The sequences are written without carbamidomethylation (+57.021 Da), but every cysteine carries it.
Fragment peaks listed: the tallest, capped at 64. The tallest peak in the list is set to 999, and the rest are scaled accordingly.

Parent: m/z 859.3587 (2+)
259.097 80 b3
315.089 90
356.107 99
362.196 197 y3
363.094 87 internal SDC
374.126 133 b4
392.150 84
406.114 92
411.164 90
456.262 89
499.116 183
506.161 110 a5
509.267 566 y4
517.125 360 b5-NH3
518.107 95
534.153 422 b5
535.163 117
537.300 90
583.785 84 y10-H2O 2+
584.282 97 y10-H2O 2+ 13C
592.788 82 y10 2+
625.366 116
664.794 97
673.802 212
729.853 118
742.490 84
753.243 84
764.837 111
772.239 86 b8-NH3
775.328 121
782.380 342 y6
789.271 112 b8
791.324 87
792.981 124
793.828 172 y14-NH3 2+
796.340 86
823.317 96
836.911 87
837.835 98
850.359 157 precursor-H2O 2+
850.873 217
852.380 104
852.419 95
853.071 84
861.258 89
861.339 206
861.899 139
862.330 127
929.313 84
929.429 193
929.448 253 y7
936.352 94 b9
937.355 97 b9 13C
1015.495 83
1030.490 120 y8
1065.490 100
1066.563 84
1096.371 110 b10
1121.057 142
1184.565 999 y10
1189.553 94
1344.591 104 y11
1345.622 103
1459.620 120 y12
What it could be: {"NGSDCPGTFCLFQSK": 0.99}
Modified residues: only the fixed ones
Molecular formula: C72H108N20O25S2
Calculated monoisotopic mass: 1716.7236 Da
Error: -12.1 ppm
Matched intensity: 53%
Bond coverage: 9 of 14
Measured neutral mass: 1716.703 Da
Order not shown by the fragments: N1-S3, P6-G7, Q13-K15

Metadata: The sample: organism: Macaca fascicularis; material: sperm. Digested with trypsin. Spectra were acquired on timsTOF Pro.